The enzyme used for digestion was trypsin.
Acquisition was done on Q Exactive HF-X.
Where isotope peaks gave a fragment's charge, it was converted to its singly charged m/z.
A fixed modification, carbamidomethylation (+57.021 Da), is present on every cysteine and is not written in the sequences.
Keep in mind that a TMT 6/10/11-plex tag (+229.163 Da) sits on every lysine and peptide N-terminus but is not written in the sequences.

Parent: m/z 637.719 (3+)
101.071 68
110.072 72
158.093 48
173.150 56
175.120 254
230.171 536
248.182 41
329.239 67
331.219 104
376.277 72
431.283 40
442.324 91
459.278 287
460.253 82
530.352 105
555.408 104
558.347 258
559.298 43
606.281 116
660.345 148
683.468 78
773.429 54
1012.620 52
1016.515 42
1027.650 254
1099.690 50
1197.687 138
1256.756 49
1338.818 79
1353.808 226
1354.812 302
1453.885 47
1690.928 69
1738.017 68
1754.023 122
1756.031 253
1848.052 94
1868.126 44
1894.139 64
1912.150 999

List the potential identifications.
- TQVPSAAPKLPTSR: 0.99

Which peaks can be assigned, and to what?
175.120 y1, 460.253 y4, 1027.650 y7, 1256.756 y10, 1353.808 y11, 331.219 b1, 459.278 b2, 558.347 b3, 1338.818 b9, 158.093 y1-NH3, 431.283 a2, 530.352 a3, 101.071 imm. Q, 230.171 intact tag, 1354.812 y11 isotope